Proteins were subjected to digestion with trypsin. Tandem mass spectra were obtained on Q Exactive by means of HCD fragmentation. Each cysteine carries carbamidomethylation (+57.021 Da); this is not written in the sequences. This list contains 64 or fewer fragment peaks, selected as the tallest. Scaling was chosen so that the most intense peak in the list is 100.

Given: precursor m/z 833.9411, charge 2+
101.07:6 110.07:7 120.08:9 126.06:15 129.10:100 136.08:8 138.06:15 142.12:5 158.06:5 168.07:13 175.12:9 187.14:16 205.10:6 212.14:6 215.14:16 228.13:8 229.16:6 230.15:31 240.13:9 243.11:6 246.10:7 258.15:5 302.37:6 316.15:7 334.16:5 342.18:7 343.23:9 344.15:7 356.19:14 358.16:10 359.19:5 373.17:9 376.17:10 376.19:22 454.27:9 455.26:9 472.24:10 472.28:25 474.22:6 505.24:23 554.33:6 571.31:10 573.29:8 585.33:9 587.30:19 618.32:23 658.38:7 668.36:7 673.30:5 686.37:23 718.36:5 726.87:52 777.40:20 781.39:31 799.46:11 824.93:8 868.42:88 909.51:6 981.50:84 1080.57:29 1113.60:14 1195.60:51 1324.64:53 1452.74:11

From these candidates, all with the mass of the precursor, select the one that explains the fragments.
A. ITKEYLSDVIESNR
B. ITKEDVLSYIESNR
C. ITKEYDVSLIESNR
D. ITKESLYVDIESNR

Option B: ITKEDVLSYIESNR.

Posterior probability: 99%
Labelled peaks: {"y_1+": 175.12, "y_3+": 376.19, "y_4+": 505.24, "y_5+": 618.32, "y_6+": 781.39, "y_7+": 868.42, "y_8+": 981.50, "y_9+": 1080.57, "y_10+": 1195.60, "y_11+": 1324.64, "y_12+": 1452.74, "y_12++": 726.87, "y_13++": 777.40, "b_2+": 215.14, "b_3+": 343.23, "b_4+": 472.28, "b_5+": 587.30, "b_6+": 686.37, "b_7+": 799.46, "y_12-NH3++": 718.36, "b_4-H2O+": 454.27, "b_6-H2O+": 668.36, "a_2+": 187.14, "a_6+": 658.38, "parent-H2O++": 824.93, "int TK-H2O": 212.14, "int TK": 230.15, "int KE-H2O": 240.13, "int KE": 258.15, "int EDV": 344.15, "int TKE": 359.19, "int KED": 373.17, "int KEDV": 472.24, "int TKED": 474.22, "immonium Y": 136.08}